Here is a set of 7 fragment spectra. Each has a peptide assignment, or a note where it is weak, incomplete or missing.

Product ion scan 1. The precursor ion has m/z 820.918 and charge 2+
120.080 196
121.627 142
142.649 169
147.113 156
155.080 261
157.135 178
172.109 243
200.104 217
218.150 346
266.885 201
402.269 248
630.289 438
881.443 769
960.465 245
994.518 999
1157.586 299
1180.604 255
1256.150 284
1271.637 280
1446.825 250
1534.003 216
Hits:
1. QAGLNYINYSN[Deamidated]IAAK [leaning]
2. QAGLNYIN[Deamidated]YSNIAAK [doubtful]
These differ only in where the modification sits.
Peaks accounted for, assuming the first:
| m/z | ion |
|---|---|
| 147.113 | y1 |
| 172.109 | a2 |
| 200.104 | b2 |
| 218.150 | y2 |
| 402.269 | y4 |
| 630.289 | b6-NH3 |
| 881.443 | y8 |
| 994.518 | y9 |
| 1157.586 | y10 |
| 1271.637 | y11 |

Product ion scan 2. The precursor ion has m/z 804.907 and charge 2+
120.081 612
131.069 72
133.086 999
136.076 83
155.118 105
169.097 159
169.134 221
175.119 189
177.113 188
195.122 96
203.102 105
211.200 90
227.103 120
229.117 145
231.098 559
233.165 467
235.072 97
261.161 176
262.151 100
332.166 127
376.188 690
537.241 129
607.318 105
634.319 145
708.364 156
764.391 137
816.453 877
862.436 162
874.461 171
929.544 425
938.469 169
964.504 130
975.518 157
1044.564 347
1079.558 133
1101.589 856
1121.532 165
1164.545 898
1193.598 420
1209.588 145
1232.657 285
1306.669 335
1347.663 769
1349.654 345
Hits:
1. FLDMGDISEQIALR picked at isotope +1 [confident]
Peaks accounted for:
| m/z | ion |
|---|---|
| 120.081 | imm F |
| 175.119 | y1 |
| 229.117 | internal-LD |
| 233.165 | a2 |
| 261.161 | b2 |
| 376.188 | b3 |
| 816.453 | y7 |
| 929.544 | y8 |
| 1044.564 | y9 |
| 1101.589 | y10 |
| 1347.663 | y12 |

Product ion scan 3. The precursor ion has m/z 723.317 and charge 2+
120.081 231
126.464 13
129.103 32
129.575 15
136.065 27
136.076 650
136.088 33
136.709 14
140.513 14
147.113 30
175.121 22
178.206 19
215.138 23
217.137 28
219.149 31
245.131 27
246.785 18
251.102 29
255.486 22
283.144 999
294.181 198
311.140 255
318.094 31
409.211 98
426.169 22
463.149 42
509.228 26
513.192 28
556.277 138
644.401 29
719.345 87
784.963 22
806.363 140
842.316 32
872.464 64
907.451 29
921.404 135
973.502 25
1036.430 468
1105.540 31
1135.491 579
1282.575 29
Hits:
1. YFVN[Deamidated]DSYFDFK [confident]
Peaks accounted for:
| m/z | ion |
|---|---|
| 120.081 | imm F |
| 129.103 | y1-H2O |
| 136.076 | imm Y |
| 147.113 | y1 |
| 251.102 | internal-SY |
| 283.144 | a2 |
| 294.181 | y2 |
| 311.140 | b2 |
| 318.094 | internal-N[Deamidated]DS |
| 409.211 | y3 |
| 426.169 | internal-YFD |
| 556.277 | y4 |
| 719.345 | y5 |
| 806.363 | y6 |
| 921.404 | y7 |
| 1036.430 | y8 |
| 1135.491 | y9 |
| 1282.575 | y10 |

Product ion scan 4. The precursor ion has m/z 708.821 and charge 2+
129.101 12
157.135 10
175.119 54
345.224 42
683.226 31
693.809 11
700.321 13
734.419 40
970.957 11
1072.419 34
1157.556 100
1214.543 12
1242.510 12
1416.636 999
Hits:
1. SGDTANDFIEGLR with a sodium ion in place of a proton (+21.982 Da) (unlocalised) [tentative]
Peaks accounted for:
| m/z | ion |
|---|---|
| 175.119 | y1 |
| 345.224 | y3 |
| 683.226 | b7 |
| 734.419 | y6 |
| 1072.419 | b10 |
| 1157.556 | y10 |
| 1416.636 | prec |

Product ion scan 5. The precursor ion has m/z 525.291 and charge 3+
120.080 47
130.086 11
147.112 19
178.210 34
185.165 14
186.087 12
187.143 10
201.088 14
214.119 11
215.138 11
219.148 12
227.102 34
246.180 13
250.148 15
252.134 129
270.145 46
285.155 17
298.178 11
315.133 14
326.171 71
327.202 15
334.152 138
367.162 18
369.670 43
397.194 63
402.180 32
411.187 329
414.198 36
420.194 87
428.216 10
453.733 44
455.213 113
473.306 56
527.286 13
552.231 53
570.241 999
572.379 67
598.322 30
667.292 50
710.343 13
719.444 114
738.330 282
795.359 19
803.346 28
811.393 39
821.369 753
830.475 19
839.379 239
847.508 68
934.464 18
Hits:
1. VGQEIAEQFVNLVK [fairly confident]
Peaks accounted for:
| m/z | ion |
|---|---|
| 120.080 | imm F |
| 130.086 | y1-NH3 |
| 147.112 | y1 |
| 246.180 | y2 |
| 285.155 | b3 |
| 414.198 | b4 |
| 473.306 | y4 |
| 527.286 | b5 |
| 572.379 | y5 |
| 598.322 | b6 |
| 710.343 | b7-NH3 |
| 719.444 | y6 |
| 830.475 | y7-NH3 |
| 847.508 | y7 |

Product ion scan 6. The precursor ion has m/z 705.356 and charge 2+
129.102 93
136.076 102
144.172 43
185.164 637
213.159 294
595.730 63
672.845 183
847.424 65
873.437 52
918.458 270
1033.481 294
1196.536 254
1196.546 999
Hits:
1. LVYDANEDKVDK picked at isotope +1 [fairly confident]
Peaks accounted for:
| m/z | ion |
|---|---|
| 129.102 | y1-H2O |
| 136.076 | imm Y |
| 185.164 | a2 |
| 213.159 | b2 |
| 847.424 | y7 |
| 918.458 | y8 |
| 1033.481 | y9 |
| 1196.546 | y10 |

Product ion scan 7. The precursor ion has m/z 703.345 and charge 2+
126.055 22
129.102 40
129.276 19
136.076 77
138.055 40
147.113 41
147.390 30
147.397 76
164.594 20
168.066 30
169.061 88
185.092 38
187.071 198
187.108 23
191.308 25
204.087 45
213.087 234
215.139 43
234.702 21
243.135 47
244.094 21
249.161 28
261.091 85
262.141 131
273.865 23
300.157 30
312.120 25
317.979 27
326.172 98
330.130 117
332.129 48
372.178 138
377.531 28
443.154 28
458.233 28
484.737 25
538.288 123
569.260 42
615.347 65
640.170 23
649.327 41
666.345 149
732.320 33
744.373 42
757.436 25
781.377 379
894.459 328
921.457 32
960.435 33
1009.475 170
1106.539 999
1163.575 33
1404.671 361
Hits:
1. EGLPDLN[Deamidated]QYLDK [confident]
Peaks accounted for:
| m/z | ion |
|---|---|
| 129.102 | y1-H2O |
| 136.076 | imm Y |
| 147.113 | y1 |
| 169.061 | b2-H2O |
| 185.092 | internal-PD-CO |
| 187.071 | b2 |
| 213.087 | internal-PD |
| 244.094 | internal-N[Deamidated]Q |
| 262.141 | y2 |
| 300.157 | b3 |
| 326.172 | internal-LPD |
| 538.288 | y4 |
| 569.260 | internal-PDLN[Deamidated]Q |
| 649.327 | y5-NH3 |
| 666.345 | y5 |
| 732.320 | internal-PDLN[Deamidated]QY |
| 781.377 | y6 |
| 894.459 | y7 |
| 1009.475 | y8 |
| 1106.539 | y9 |

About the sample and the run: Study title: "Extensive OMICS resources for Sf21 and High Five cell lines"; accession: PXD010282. The study covers Spodoptera frugiperda and Trichoplusia ni. Enzymatic digestion was performed using trypsin. The peak lists were processed by MaxQuant, which moves fragments of known charge to their 1+ m/z.